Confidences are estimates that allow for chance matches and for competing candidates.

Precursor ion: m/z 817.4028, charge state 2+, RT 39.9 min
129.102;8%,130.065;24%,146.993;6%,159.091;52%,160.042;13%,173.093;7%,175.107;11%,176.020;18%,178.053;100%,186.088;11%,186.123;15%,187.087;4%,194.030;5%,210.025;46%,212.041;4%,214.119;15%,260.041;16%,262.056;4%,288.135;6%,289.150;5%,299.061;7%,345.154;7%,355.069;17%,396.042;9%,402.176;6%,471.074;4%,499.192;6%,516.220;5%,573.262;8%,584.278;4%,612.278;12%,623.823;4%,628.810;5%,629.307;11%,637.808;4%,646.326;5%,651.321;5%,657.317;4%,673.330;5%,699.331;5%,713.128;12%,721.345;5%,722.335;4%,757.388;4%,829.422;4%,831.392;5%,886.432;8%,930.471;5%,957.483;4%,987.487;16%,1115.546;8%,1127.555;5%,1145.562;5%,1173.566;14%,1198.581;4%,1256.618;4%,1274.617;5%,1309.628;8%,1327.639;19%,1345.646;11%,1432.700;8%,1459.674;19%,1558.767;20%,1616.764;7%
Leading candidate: TGWGNLKETWTANVG - 99%
Mods: none
Calculated monoisotopic mass: 1632.7896 Da
Share of listed intensity explained: 36%
Bond coverage: 12 of 14
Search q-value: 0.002
Protein: Prothrombin (F2, P00734)
Protein positions: 502-516
Precursor neutral mass: 1632.791 Da
Ions assigned:
mz,ion
159.091,imm W
175.107,y2
289.150,y3
345.154,b3
402.176,b4
499.192,b5-NH3
516.220,b5
612.278,b6-NH3
628.810,b11-H2O++
629.307,b6
637.808,b11++
673.330,b12++
721.345,b13-H2O++
757.388,b7
886.432,b8
987.487,b9
1173.566,b10
1256.618,b11-H2O
1274.617,b11
1327.639,b12-H2O
1345.646,b12
1459.674,b13
1558.767,b14

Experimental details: The sample was sourced from Homo sapiens. A protease was not used on the sample before the peptides were measured. Which instrument? Q Exactive.